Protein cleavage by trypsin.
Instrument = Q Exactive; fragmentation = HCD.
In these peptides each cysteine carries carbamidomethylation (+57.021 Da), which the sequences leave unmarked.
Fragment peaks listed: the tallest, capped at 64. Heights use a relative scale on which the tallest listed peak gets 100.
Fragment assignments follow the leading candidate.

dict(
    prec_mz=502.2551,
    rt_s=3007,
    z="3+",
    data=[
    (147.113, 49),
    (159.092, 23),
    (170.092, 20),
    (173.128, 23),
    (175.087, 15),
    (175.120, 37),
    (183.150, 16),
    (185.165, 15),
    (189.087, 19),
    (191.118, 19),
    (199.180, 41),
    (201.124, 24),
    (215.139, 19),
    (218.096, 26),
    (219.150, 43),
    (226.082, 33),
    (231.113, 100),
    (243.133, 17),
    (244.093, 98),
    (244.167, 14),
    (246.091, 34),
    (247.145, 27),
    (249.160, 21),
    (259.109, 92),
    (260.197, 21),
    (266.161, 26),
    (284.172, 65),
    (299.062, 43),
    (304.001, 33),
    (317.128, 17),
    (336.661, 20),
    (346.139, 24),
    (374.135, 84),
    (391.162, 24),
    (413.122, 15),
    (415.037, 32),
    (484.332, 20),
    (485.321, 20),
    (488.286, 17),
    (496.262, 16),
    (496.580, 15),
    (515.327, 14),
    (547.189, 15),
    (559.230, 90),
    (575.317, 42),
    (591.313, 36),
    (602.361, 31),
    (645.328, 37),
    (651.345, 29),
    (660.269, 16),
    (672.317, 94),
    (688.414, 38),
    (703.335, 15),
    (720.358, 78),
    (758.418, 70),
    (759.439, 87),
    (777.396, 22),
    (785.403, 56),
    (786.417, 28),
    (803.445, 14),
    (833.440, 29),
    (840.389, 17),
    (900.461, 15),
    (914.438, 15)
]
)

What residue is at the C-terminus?
Lysine, i.e. K.

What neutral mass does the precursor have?
A neutral mass of 1503.743 Da follows from (m/z − 1.00728) × 3.

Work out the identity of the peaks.
147.11: y1 | 266.16: y2-H2O | 284.17: y2 | 336.66: y5^2+ | 413.12: int(CDH) | 496.58: precursor-NH3^3+ | 559.23: y4 | 591.31: b5 | 672.32: y5 | 703.34: b6-NH3 | 720.36: b6 | 785.40: y6 | 833.44: b7 | 914.44: y7

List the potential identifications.
KVESFELLCDHK (99%)

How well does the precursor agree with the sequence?
The m/z calculates to 502.2537, so the error is +2.9 ppm.